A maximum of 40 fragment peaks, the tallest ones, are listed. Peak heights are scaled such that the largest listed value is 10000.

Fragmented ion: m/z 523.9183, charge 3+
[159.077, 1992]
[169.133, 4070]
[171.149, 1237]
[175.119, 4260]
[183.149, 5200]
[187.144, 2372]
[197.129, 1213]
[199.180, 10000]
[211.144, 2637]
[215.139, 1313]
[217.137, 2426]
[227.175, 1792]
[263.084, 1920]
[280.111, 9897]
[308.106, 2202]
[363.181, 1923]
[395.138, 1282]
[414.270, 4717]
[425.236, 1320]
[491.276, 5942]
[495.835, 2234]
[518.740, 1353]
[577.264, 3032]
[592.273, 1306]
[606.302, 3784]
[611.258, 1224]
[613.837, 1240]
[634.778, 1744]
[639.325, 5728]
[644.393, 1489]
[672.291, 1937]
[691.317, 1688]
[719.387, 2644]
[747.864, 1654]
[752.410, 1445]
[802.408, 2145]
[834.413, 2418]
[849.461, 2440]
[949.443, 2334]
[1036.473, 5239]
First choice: LIC(cam)FSDDLDGMRK
Confidence: 0.99
Monoisotopic mass: 1568.7327 Da | Matched intensity: 35% | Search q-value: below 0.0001 | Source protein: Lysine--tRNA ligase (lysS, Q5LW87) | Position in protein: 100-112 | Organism: Ruegeria pomeroyi
Peaks accounted for:
y4 491.28
y5 606.30
y6 719.39
y7 834.41
y8 949.44
y9 1036.47
y9++ 518.74
y10++ 592.27
y11++ 672.29
b2 227.18
a2 199.18
internal-C(cam)FS 395.14

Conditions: Organisms in this study: Alteromonas macleodii and Ruegeria pomeroyi DSS-3. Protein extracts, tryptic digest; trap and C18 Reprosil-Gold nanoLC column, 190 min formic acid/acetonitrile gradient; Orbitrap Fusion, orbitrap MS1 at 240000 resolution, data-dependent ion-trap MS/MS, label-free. Sample conditions: strain: DSS-3; material: cells; medium: glucose + acetate. The proteins had been digested by trypsin. What were the spectra measured on? Orbitrap Fusion.